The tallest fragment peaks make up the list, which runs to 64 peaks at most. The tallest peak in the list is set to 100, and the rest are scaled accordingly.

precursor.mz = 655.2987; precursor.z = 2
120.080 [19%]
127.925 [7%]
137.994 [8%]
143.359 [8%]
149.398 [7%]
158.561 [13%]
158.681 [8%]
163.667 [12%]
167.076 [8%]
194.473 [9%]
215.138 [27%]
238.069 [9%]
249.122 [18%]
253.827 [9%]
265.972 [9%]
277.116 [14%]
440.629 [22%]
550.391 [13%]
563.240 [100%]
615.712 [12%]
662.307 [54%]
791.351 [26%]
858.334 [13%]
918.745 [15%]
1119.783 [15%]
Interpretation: EIFEEVGESDR
Match confidence: fairly high
Molecular formula: C55H84N14O23
Mass error: -0.4 ppm
Intensity explained: 56%
Measured neutral mass: 1308.583 Da
Peak assignments: 120.08 imm. F, 215.14 a2, 249.12 internal-FE-CO, 277.12 internal-FE, 563.24 y5, 662.31 y6, 791.35 y7

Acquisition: The sample comes from Arabidopsis thaliana. Soluble leaf proteins immunoprecipitated with anti-YFP µMACS beads; TCA precipitation, microwave trypsin digestion, optional Phoenix cleanup; nanoAcquity C18 90-min gradient, Q Exactive DDA top12 HCD; MaxQuant. Recorded for this sample: strain: Col-0; extract: anti-YFP co-immunoprecipitate. Cleavage enzyme: trypsin. The instrument in this experiment was Q Exactive. Where isotope peaks gave a fragment's charge, it was converted to its singly charged m/z.